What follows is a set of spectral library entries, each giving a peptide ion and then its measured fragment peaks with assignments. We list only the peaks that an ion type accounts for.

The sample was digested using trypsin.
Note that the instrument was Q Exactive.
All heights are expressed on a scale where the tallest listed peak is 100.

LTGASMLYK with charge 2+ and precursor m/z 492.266
pico m/z 104.053, int. 17 "imm(M)"
pico m/z 129.066, int. 5 "int(GA)"
pico m/z 129.102, int. 69 "y1-H2O"
pico m/z 130.086, int. 24 "y1-NH3"
pico m/z 131.081, int. 7 "int(TG-CO)"
pico m/z 136.076, int. 42 "imm(Y)"
pico m/z 147.113, int. 54 "y1"
pico m/z 159.077, int. 21 "int(TG)"
pico m/z 187.144, int. 100 "a2"
pico m/z 197.129, int. 20 "b2-H2O"
pico m/z 198.087, int. 9 "int(GAS-H2O)"
pico m/z 215.139, int. 25 "b2"
pico m/z 216.099, int. 40 "int(GAS)"
pico m/z 219.080, int. 19 "int(SM)"
pico m/z 254.150, int. 9 "b3-H2O"
pico m/z 292.166, int. 13 "y2-H2O"
pico m/z 310.177, int. 84 "y2"
pico m/z 332.164, int. 17 "int(SML)"
pico m/z 347.138, int. 13 "int(GASM)"
pico m/z 423.260, int. 32 "y3"
pico m/z 543.257, int. 5 "b6-H2O"
pico m/z 554.301, int. 12 "y4"
pico m/z 561.271, int. 8 "b6"
pico m/z 641.330, int. 26 "y5"
pico m/z 712.366, int. 7 "y6"
pico m/z 769.388, int. 64 "y7"
pico m/z 870.441, int. 45 "y8"
Posterior probability: 0.99

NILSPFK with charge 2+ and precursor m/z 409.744
pico m/z 120.081, int. 34 "imm(F)"
pico m/z 129.103, int. 25 "y1-H2O"
pico m/z 130.087, int. 17 "y1-NH3"
pico m/z 147.113, int. 31 "y1"
pico m/z 157.098, int. 10 "int(SP-CO)"
pico m/z 173.129, int. 4 "int(LS-CO)"
pico m/z 183.114, int. 25 "int(LS-H2O)"
pico m/z 185.092, int. 10 "int(SP)"
pico m/z 200.140, int. 100 "a2"
pico m/z 201.125, int. 1 "int(LS)"
pico m/z 217.134, int. 31 "int(PF-CO)"
pico m/z 228.136, int. 6 "b2"
pico m/z 245.129, int. 20 "int(PF)"
pico m/z 276.170, int. 5 "y2-H2O"
pico m/z 294.182, int. 32 "y2"
pico m/z 314.151, int. 4 "int(SPF-H2O)"
pico m/z 324.193, int. 4 "b3-NH3"
pico m/z 332.162, int. 8 "int(SPF)"
pico m/z 373.227, int. 2 "y3-H2O"
pico m/z 391.235, int. 73 "y3"
pico m/z 460.253, int. 3 "y4-H2O"
pico m/z 478.268, int. 39 "y4"
pico m/z 573.343, int. 3 "y5-H2O"
pico m/z 591.353, int. 22 "y5"
Posterior probability: 0.98

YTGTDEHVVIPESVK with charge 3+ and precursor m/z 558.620
pico m/z 102.056, int. 1 "imm(E)"
pico m/z 110.072, int. 17 "imm(H)"
pico m/z 129.103, int. 16 "y1-H2O"
pico m/z 130.086, int. 12 "y1-NH3"
pico m/z 136.076, int. 100 "imm(Y)"
pico m/z 141.066, int. 3 "int(TG-H2O)"
pico m/z 147.113, int. 16 "y1"
pico m/z 159.077, int. 3 "int(TG)"
pico m/z 199.108, int. 2 "int(PE-CO)"
pico m/z 227.103, int. 6 "int(PE)"
pico m/z 237.123, int. 18 "a2"
pico m/z 246.182, int. 3 "y2"
pico m/z 249.098, int. 4 "int(EH-H2O)"
pico m/z 265.119, int. 4 "b2"
pico m/z 267.110, int. 4 "int(EH)"
pico m/z 296.125, int. 6 "int(PES-H2O)"
pico m/z 314.135, int. 6 "int(PES)"
pico m/z 333.214, int. 10 "y3"
pico m/z 336.205, int. 1 "int(HVV)"
pico m/z 366.179, int. 2 "int(EHV)"
pico m/z 382.136, int. 1 "int(DEH)"
pico m/z 413.205, int. 4 "int(PESV)"
pico m/z 449.289, int. 1 "int(HVVI)"
pico m/z 541.298, int. 2 "y5-H2O"
pico m/z 672.394, int. 7 "y6"
pico m/z 771.465, int. 10 "y7"
pico m/z 870.529, int. 8 "y8"
pico m/z 1007.596, int. 2 "y9"
pico m/z 1409.731, int. 2 "y13"
Posterior probability: 0.99

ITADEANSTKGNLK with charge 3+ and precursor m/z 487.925
pico m/z 102.056, int. 34 "imm(E)"
pico m/z 129.103, int. 94 "y1-H2O"
pico m/z 130.087, int. 48 "y1-NH3"
pico m/z 145.098, int. 100 "int(TA-CO)"
pico m/z 147.113, int. 52 "y1"
pico m/z 155.082, int. 18 "int(TA-H2O)"
pico m/z 159.077, int. 24 "int(AD-CO)"
pico m/z 173.092, int. 64 "int(TA)"
pico m/z 183.077, int. 14 "int(EA-H2O)"
pico m/z 186.087, int. 5 "int(AN)"
pico m/z 187.072, int. 68 "int(AD)"
pico m/z 187.145, int. 94 "a2"
pico m/z 197.129, int. 29 "b2-H2O"
pico m/z 201.087, int. 12 "int(EA)"
pico m/z 215.140, int. 28 "b2"
pico m/z 217.083, int. 42 "int(DE-CO)"
pico m/z 230.150, int. 6 "int(TK)"
pico m/z 245.077, int. 77 "int(DE)"
pico m/z 260.197, int. 16 "y2"
pico m/z 270.108, int. 16 "int(TAD-H2O)"
pico m/z 288.120, int. 42 "int(TAD)"
pico m/z 298.103, int. 15 "int(ADE-H2O)"
pico m/z 300.169, int. 6 "int(KGN)"
pico m/z 316.114, int. 54 "int(ADE)"
pico m/z 374.240, int. 6 "y3"
pico m/z 387.152, int. 5 "int(ADEA)"
pico m/z 413.251, int. 12 "y4-H2O"
pico m/z 431.262, int. 70 "y4"
pico m/z 531.284, int. 9 "y10++"
pico m/z 559.357, int. 24 "y5"
pico m/z 580.286, int. 9 "y11-NH3++"
pico m/z 588.797, int. 13 "y11++"
pico m/z 660.405, int. 20 "y6"
pico m/z 747.436, int. 55 "y7"
pico m/z 843.468, int. 5 "y8-H2O"
pico m/z 844.455, int. 16 "y8-NH3"
pico m/z 861.482, int. 60 "y8"
pico m/z 932.517, int. 84 "y9"
pico m/z 1043.545, int. 36 "y10-H2O"
pico m/z 1061.561, int. 7 "y10"
pico m/z 1176.584, int. 21 "y11"
Posterior probability: 0.99